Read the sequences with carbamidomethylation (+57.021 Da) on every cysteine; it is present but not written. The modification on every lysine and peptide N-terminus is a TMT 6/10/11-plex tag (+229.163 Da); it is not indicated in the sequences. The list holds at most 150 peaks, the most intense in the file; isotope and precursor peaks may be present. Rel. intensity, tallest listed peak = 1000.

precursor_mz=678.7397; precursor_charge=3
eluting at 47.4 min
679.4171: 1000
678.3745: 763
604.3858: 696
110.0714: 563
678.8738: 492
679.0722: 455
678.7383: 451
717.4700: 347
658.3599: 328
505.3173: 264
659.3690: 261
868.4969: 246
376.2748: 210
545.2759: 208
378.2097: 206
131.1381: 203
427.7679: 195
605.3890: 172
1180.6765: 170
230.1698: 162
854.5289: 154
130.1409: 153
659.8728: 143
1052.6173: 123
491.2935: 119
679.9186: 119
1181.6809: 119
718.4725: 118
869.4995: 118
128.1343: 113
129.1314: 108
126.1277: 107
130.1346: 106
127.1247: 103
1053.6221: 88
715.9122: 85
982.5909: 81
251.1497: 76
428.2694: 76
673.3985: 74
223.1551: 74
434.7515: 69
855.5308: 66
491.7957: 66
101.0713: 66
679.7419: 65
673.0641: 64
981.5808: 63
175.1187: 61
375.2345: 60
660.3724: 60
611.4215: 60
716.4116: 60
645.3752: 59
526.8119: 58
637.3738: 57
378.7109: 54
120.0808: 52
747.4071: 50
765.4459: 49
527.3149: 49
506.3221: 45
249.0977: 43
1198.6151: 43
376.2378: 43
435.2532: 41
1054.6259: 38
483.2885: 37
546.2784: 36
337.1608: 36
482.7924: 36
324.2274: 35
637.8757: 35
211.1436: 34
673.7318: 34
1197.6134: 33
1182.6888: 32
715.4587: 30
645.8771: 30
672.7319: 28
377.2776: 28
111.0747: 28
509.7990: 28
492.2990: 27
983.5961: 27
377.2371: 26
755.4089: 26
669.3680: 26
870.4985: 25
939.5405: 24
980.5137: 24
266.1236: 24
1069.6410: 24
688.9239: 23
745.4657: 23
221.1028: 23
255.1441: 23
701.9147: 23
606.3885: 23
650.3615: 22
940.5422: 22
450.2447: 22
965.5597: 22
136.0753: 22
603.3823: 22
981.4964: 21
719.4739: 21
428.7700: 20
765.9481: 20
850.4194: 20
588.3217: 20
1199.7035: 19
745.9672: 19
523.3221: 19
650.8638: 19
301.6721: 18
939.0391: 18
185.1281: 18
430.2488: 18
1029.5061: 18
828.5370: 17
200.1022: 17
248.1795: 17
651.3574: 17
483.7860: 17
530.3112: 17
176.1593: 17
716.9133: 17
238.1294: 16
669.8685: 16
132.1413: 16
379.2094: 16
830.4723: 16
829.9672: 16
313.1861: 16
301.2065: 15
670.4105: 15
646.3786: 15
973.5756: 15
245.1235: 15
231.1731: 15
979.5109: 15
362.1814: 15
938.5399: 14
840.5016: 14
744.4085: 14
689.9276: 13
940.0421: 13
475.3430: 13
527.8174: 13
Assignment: AEDIPLLAQHIVEK 0.99
Elemental formula: C87[13C]8H158N20[15N]2O26
Theoretical neutral mass: 2033.1927 Da
Precursor error: +2.3 ppm
Backbone bonds with an ion: 13 of 13
Order not fixed by the main ion series: none
Identified fragments:
376.2748  y1
505.3173  y2
604.3858  y3
717.4700  y4
854.5289  y5
427.7679  y5++
982.5909  y6
688.9239  y10++
745.4657  y11++
301.2065  b1
430.2488  b2
545.2759  b3
658.3599  b4
755.4089  b5
868.4969  b6
981.5808  b7
1052.6173  b8
1180.6765  b9
715.9122  b11++
765.4459  b12++
829.9672  b13++
965.5597  y6-NH3
482.7924  y6-H2O++
483.2885  y6-NH3++
650.3615  b10-H2O++
840.5016  a6
672.7319  prec-H2O+++
673.0641  prec-NH3+++
678.7383  prec+++
185.1281  LA internal
200.1022  AQ internal
211.1436  IP internal
223.1551  HI-CO internal
238.1294  QH-CO internal
251.1497  HI internal
266.1236  QH internal
313.1861  LAQ internal
324.2274  IPL internal
337.1608  AQH internal
379.2094  QHI internal
450.2447  LAQH internal
523.3221  PLLAQ internal
101.0713  immonium Q
110.0714  immonium H
230.1698  cleaved tag
126.1277  tag reporter
127.1247  tag reporter
128.1343  tag reporter
129.1314  tag reporter
130.1346  tag reporter
130.1409  tag reporter
131.1381  tag reporter
111.0747  immonium H iso1
132.1413  tag reporter iso1
231.1731  cleaved tag iso1
377.2776  y1 iso1
428.2694  y5++ iso1
428.7700  y5++ iso2
483.7860  y6-NH3++ iso1
506.3221  y2 iso1
546.2784  b3 iso1
605.3890  y3 iso1
606.3885  y3 iso2
650.8638  b10-H2O++ iso1
659.3690  b4 iso1
660.3724  b4 iso2
673.3985  prec-NH3+++ iso1
673.7318  prec-NH3+++ iso2
679.0722  prec+++ iso1
716.4116  b11++ iso1
716.9133  b11++ iso2
718.4725  y4 iso1
719.4739  y4 iso2
745.9672  y11++ iso1
765.9481  b12++ iso1
830.4723  b13++ iso1
855.5308  y5 iso1
869.4995  b6 iso1
870.4985  b6 iso2
983.5961  y6 iso1
1053.6221  b8 iso1
1054.6259  b8 iso2
1181.6809  b9 iso1
1182.6888  b9 iso2

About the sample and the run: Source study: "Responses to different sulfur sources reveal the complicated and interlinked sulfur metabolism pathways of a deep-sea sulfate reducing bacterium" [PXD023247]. The sample originates from Oceanidesulfovibrio marinus. Protein cleavage by trypsin. Setup: Q Exactive Plus, HCD.